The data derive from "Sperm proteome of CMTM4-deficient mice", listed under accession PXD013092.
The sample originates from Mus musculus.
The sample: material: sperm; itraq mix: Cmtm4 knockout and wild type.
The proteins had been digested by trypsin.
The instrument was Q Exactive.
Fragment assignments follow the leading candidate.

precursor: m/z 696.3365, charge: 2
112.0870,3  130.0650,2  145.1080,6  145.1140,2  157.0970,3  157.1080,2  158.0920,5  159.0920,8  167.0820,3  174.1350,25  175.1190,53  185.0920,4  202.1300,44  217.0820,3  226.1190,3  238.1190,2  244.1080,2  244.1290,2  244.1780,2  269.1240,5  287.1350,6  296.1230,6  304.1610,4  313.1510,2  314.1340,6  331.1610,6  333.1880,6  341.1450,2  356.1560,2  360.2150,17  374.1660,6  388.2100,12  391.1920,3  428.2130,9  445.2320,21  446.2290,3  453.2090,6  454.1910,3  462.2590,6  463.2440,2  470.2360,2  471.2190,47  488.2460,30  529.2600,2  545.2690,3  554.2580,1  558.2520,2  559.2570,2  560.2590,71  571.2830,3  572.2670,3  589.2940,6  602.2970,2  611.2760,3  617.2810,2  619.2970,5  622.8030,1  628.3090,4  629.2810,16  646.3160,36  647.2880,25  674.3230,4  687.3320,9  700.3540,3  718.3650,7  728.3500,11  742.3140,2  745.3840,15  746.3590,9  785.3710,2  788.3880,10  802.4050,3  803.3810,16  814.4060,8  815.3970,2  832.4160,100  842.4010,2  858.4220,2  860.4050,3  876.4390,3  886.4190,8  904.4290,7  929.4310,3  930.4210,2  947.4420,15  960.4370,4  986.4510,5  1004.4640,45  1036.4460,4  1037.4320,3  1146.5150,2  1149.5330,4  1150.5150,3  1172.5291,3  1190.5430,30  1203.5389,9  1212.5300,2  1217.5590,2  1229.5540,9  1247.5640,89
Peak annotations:
- 832.4160: y8+
- 560.2590: b4+
- 175.1190: y1+
- 471.2190: y4-NH3+
- 1004.4640: y10+
- 202.1300: b1+
- 646.3160: y6+
- 488.2460: y4+
- 1190.5430: y11+
- 174.1350: a1+
- 647.2880: b5+
- 445.2320: b3+
- 360.2150: a2+
- 629.2810: b5-H2O+
- 803.3810: b7+
- 745.3840: y7+
- 947.4420: y9+
- 388.2100: b2+
- 728.3500: b6-H2O+
- 746.3590: b6+
- 687.3320: p-H2O++
- 814.4060: y8-H2O+
- 886.4190: b8-H2O+
- 159.0920: immonium W
- 718.3650: a6+
- 904.4290: b8+
- 145.1080: whole tag
- 296.1230: int. PSE-H2O
- 374.1660: y3-NH3+
- 287.1350: y2-NH3+
- 314.1340: int. PSE
- 589.2940: y5+
- 158.0920: y1-NH3+
- 619.2970: a5+
- 986.4510: y10-H2O+
- 185.0920: int. PS
- 304.1610: y2+
- 628.3090: y6-H2O+
- 876.4390: a8+
- 929.4310: y9-H2O+
- 112.0870: immonium R-NH3
- 226.1190: int. SVG-H2O
- 1172.5291: y11-H2O+
- 217.0820: int. SE
- 391.1920: y3+
- 571.2830: y5-H2O+
- 157.0970: int. VG
- 572.2670: y5-NH3+
- 167.0820: int. PS-H2O
- 815.3970: y8-NH3+
- 930.4210: y9-NH3+
- 1217.5590: b11+
- 470.2360: y4-H2O+
- 244.1290: int. SVG
- 785.3710: b7-H2O+
- 244.1080: int. WG
- 157.1080: y1-H2O+
Putative IDs:
1) (itraq4)-GWGDSVGTPSER | 0.99
PTMs: an iTRAQ 4-plex tag on the N-terminus; Elemental formula: C56[13C]3H90N17[15N]O21; Calculated mass: 1390.6599 Da; Precursor mass error: -1.0 ppm; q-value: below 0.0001; Protein: Lysophosphatidylserine lipase ABHD12 (Abhd12, Q99LR1); Protein positions: 207-218; Residues the ladder does not order: none